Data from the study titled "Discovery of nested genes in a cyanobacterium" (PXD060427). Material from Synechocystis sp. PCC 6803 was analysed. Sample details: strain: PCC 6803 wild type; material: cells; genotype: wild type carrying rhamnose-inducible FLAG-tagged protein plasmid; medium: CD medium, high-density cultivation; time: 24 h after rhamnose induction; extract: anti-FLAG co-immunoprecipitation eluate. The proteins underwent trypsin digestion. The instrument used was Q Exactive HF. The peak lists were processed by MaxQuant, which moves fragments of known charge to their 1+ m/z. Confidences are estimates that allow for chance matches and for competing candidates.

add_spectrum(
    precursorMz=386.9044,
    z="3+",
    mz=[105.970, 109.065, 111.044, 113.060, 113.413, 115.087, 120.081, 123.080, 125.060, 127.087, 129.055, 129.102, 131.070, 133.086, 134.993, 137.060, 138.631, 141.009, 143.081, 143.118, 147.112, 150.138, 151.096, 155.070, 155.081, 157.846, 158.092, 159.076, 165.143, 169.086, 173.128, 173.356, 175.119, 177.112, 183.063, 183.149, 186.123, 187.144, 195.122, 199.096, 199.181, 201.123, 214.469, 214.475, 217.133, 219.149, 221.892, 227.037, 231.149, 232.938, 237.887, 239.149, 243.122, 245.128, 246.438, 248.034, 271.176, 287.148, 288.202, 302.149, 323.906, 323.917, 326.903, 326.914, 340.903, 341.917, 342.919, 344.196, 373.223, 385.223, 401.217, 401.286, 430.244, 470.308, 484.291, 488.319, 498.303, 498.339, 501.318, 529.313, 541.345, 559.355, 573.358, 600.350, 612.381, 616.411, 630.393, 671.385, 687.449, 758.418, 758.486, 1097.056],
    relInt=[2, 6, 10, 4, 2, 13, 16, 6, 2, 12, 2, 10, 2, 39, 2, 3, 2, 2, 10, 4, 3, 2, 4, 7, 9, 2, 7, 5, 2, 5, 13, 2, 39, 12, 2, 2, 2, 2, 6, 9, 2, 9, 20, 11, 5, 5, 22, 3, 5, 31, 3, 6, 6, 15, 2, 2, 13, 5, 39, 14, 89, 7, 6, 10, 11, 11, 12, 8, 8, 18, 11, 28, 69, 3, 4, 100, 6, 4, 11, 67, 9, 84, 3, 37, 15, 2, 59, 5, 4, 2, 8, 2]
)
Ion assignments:
y1 175.119
y2 288.202
y3 401.286
y4 488.319
y5 559.355
y6 630.393
b2 186.123
b4 430.244
b5 529.313
b6 600.350
b7 671.385
b8 758.418
y1-NH3 158.092
y2-NH3 271.176
y4-H2O 470.308
y5-H2O 541.345
y6-H2O 612.381
b3-H2O^2 133.086
a5 501.318
int AA-CO 115.087
int GP-CO 127.087
int AA 143.081
int GP 155.081
int AS 159.076
int SL-CO 173.128
int SL 201.123
int PF-CO 217.133
int PF 245.128
int GPF 302.149
int PFV 344.196
int GPFV 401.217
Imm-F 120.081
Best candidate: KGPFVAASLLR
Posterior probability: 99%
Also possible: nothing close
Modified residues: none; Chemical formula: C54H91N15O13; Calculated mass: 1157.6921 Da; Explained intensity: 63%; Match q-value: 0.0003; Organism: Synechocystis sp.; Measured neutral mass: 1157.691 Da; Order taken from the database: K1-G2, P3-F4